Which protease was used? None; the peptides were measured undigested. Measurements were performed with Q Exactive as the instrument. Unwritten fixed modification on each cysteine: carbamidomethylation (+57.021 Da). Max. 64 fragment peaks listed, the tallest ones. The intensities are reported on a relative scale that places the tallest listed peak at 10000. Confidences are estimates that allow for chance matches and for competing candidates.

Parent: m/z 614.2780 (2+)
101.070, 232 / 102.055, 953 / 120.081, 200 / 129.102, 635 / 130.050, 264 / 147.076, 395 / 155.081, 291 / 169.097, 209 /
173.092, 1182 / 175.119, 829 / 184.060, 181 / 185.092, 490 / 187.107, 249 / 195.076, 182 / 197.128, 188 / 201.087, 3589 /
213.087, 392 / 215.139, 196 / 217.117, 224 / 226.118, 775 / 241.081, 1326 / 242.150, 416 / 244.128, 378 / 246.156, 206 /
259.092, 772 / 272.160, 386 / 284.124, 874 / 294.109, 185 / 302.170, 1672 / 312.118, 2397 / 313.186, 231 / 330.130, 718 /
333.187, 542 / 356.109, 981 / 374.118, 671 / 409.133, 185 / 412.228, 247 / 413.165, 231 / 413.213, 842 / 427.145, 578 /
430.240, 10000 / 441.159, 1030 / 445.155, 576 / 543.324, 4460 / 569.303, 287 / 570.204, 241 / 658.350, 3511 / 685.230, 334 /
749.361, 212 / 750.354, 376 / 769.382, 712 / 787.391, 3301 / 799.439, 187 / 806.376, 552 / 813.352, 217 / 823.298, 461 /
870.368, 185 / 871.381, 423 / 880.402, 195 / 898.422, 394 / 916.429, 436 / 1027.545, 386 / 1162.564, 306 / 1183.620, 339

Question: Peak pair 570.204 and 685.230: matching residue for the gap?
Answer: The match is aspartate (D): gap 115.026, residue mass 115.027.

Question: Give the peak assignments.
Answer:
- Imm-Q, 101.070
- Imm-E, 102.055
- internal EA-CO, 173.092
- y1, 175.119
- internal PS, 185.092
- internal EA, 201.087
- a2, 213.087
- b2, 241.081
- y2, 246.156
- internal EE, 259.092
- a3, 284.124
- b3-H2O, 294.109
- b3, 312.118
- internal EAE, 330.130
- y3, 333.187
- internal EED-H2O, 356.109
- internal EED, 374.118
- y4-H2O, 412.228
- a4, 413.165
- y4-NH3, 413.213
- y4, 430.240
- b4, 441.159
- internal AEED, 445.155
- y5, 543.324
- b5, 570.204
- y6, 658.350
- b6, 685.230
- y7-H2O, 769.382
- y7, 787.391
- y8-H2O, 898.422
- y8, 916.429

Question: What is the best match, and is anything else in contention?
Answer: (pyro)-QEAEEDLPSAR
Chance of being right: 0.99
Other possibilities: none

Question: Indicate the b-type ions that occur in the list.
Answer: b2, b3, b4, b5 and b6.